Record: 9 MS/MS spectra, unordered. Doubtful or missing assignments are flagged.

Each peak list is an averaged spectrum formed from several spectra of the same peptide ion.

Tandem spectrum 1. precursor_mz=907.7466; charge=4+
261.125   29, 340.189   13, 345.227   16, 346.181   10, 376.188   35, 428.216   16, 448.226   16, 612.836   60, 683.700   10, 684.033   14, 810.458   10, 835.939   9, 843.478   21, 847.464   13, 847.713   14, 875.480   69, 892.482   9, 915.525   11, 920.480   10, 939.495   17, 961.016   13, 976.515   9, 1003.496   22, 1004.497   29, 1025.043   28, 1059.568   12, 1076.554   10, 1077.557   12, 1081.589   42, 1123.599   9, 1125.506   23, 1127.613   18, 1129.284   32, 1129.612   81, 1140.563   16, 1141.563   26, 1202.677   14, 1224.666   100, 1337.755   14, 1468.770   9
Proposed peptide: LKPLELTQTHWVTLHN[Deamidated]IHQLPPDQSQIQLAK
ID confidence: possible, 60%
Next best: something else (possible, 40%)
Labelled peaks: 340.189 = internal PLE, 612.836 = y11++, 847.464 = y29++++, 847.713 = y29++++ M+1, 915.525 = y8, 1059.568 = y27+++, 1127.613 = y10, 1129.612 = y29+++, 1202.677 = b20++, 1224.666 = y11, 1337.755 = y12

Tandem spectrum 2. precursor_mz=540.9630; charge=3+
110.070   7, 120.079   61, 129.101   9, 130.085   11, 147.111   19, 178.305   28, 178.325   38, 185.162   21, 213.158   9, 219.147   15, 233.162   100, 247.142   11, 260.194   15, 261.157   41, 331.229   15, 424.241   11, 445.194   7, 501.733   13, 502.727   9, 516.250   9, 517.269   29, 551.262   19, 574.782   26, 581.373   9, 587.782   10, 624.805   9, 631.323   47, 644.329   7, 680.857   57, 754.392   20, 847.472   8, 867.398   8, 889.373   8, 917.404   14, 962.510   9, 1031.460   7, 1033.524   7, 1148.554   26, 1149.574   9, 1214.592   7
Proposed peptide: LFVIDADHEHIAIK
ID confidence: confident, 99%
Next best: n/a
Mods: none
Explained intensity: 74%
Cleavages seen: 10 of 13
Labelled peaks: 110.070 = H immonium, 120.079 = F immonium, 129.101 = y1-H2O, 130.085 = y1-NH3, 147.111 = y1, 185.162 = internal VI-CO, 213.158 = internal VI, 219.147 = internal FV-CO, 233.162 = a2, 247.142 = internal FV, 260.194 = y2, 261.157 = b2, 331.229 = y3, 424.241 = y7++, 517.269 = y9++, 574.782 = y10++, 581.373 = y5, 631.323 = y11++, 680.857 = y12++, 754.392 = y13++, 847.472 = y7, 1033.524 = y9, 1148.554 = y10, 1149.574 = y10 M+1

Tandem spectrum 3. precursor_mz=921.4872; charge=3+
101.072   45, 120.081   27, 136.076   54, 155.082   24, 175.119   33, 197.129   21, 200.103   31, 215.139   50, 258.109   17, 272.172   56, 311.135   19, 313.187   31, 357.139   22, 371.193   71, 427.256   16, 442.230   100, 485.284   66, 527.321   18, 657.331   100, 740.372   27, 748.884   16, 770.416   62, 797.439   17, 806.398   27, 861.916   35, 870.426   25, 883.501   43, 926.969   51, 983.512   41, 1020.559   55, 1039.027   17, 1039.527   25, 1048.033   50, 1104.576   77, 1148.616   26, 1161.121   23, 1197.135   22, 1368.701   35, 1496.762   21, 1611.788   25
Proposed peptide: LEQAIIELLQDQGYQHLIGDNVPR
ID confidence: confident, 99%
Next best: n/a
Mods: none
Explained intensity: 91%
Cleavages seen: 18 of 23
Labelled peaks: 101.072 = Q immonium, 136.076 = Y immonium, 175.119 = y1, 197.129 = internal VP, 200.103 = internal QA, 215.139 = a2, 258.109 = internal EQ, 272.172 = y2, 313.187 = internal QAI, 371.193 = b3, 427.256 = internal AIIE, 442.230 = b4, 485.284 = y4, 657.331 = y6, 740.372 = y13-NH3++, 748.884 = y13++, 770.416 = y7, 797.439 = b7, 806.398 = y14++, 861.916 = y15-NH3++, 870.426 = y15++, 883.501 = y8, 926.969 = y16++, 983.512 = y17++, 1020.559 = y9, 1039.027 = y18-H2O++, 1039.527 = y18-NH3++, 1048.033 = y18++, 1104.576 = y19++, 1148.616 = y10, 1161.121 = y20++, 1368.701 = y12, 1496.762 = y13, 1611.788 = y14

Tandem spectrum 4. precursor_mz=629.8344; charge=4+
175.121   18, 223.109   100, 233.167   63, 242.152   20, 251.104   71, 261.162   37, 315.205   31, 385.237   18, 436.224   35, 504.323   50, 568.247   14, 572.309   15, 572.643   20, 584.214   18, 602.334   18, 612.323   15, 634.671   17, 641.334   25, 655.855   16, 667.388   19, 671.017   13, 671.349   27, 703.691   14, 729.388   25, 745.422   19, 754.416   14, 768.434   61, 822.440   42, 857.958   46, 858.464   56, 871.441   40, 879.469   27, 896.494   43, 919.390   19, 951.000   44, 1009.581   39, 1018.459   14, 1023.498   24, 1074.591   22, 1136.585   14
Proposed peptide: LFLNQWASVFHIKENTARGER
ID confidence: probable, 90%
Next best: n/a
Mods: none
Explained intensity: 31%
Cleavages seen: 7 of 20
Labelled peaks: 175.121 = y1, 233.167 = a2, 261.162 = b2, 572.309 = y15+++, 572.643 = y15+++ M+1, 655.855 = y11++, 729.388 = y12++, 822.440 = y14++, 857.958 = y15++, 858.464 = y15++ M+1, 951.000 = y16++

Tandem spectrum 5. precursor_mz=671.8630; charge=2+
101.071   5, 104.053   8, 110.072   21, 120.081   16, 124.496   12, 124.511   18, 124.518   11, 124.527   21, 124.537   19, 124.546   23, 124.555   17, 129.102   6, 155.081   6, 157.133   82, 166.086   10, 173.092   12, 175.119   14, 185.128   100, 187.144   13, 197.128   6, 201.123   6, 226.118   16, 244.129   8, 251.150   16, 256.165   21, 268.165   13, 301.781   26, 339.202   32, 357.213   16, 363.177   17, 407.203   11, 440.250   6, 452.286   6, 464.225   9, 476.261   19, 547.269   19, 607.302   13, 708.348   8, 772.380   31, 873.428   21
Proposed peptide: LAATITPQHLMF
ID confidence: confident, 99%
Next best: n/a
Mods: none
Explained intensity: 70%
Cleavages seen: 7 of 11
Labelled peaks: 101.071 = Q immonium, 104.053 = M immonium, 110.072 = H immonium, 120.081 = F immonium, 155.081 = internal AT-H2O, 157.133 = a2, 166.086 = y1, 173.092 = internal AT, 185.128 = b2, 226.118 = internal PQ, 244.129 = internal AAT, 251.150 = internal HL, 256.165 = b3, 339.202 = b4-H2O, 357.213 = b4, 363.177 = internal PQH, 440.250 = internal ITPQ, 452.286 = b5-H2O, 464.225 = internal TPQH, 476.261 = internal PQHL, 547.269 = y4, 607.302 = internal PQHLM, 772.380 = y6, 873.428 = y7

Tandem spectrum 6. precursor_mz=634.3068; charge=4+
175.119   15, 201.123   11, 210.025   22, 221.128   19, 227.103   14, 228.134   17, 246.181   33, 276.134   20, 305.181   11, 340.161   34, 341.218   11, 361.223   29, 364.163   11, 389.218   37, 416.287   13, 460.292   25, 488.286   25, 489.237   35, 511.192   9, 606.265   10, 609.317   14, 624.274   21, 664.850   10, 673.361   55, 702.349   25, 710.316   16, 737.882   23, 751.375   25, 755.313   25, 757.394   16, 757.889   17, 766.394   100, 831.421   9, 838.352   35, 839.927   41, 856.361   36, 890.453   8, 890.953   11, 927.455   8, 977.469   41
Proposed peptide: LGSHNDMTFGEGTSSRAPLRDSAK
ID confidence: probable, 90%
Next best: n/a
Mods: none
Explained intensity: 47%
Cleavages seen: 7 of 23
Labelled peaks: 201.123 = y2-NH3, 305.181 = y3, 606.265 = b6-H2O, 624.274 = b6, 664.850 = y13-NH3++, 673.361 = y13++, 737.882 = y14++, 755.313 = b7, 757.394 = y15-H2O++, 757.889 = y15-H2O++ M+1, 766.394 = y15++, 831.421 = y16-NH3++, 838.352 = b8-H2O, 839.927 = y16++, 856.361 = b8, 890.453 = y17++, 890.953 = y17++ M+1

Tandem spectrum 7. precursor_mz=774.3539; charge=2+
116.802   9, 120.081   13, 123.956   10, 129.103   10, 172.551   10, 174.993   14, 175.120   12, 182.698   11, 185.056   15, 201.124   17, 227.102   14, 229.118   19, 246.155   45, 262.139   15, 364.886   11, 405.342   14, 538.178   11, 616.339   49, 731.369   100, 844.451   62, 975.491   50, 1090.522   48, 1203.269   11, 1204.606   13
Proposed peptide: LDN[Deamidated]NDMIDQLEAR
ID confidence: possible, 60%
Next best: LDNN[Deamidated]DMIDQLEAR (possible, 40%)
Localization is not certain.
Labelled peaks, taking the likeliest candidate: 175.120 = y1, 201.124 = a2, 229.118 = b2, 246.155 = y2, 616.339 = y5, 731.369 = y6, 844.451 = y7, 975.491 = y8, 1090.522 = y9

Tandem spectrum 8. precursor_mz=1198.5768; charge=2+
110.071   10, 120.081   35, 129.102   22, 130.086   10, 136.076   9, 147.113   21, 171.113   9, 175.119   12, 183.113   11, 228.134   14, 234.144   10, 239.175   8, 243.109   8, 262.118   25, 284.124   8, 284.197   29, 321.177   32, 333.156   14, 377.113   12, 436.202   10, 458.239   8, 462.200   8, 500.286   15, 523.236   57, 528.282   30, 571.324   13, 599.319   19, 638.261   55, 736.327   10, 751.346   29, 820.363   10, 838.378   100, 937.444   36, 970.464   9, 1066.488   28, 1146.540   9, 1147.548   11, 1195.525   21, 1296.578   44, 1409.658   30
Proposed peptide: LGIFNAENQLTEEVSLDSDSSK
ID confidence: confident, 99%
Next best: n/a
Mods: none
Explained intensity: 82%
Cleavages seen: 15 of 21
Labelled peaks: 120.081 = F immonium, 129.102 = y1-H2O, 130.086 = y1-NH3, 147.113 = y1, 171.113 = b2, 234.144 = y2, 243.109 = internal NQ, 262.118 = internal FN, 284.197 = b3, 321.177 = y3, 333.156 = internal FNA, 436.202 = y4, 462.200 = internal FNAE, 523.236 = y5, 528.282 = b5-NH3, 599.319 = b6-NH3, 638.261 = y6, 751.346 = y7, 820.363 = y8-H2O, 838.378 = y8, 937.444 = y9, 970.464 = b9-NH3, 1066.488 = y10, 1195.525 = y11, 1296.578 = y12, 1409.658 = y13

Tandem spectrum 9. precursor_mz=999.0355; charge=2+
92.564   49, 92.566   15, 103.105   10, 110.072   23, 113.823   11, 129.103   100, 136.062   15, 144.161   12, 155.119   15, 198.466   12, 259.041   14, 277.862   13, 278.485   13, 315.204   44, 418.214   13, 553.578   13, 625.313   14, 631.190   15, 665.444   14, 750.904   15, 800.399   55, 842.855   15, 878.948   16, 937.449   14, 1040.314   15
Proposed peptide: KIKAAQYVASHPGEVCPAK
ID confidence: possible, 60%
Next best: something else (possible, 40%)
Labelled peaks: 110.072 = H immonium, 129.103 = y1-H2O, 315.204 = y3, 418.214 = y4, 800.399 = y8, 937.449 = y9

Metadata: The sample under study is from Escherichia coli. Fragmentation was done with HCD.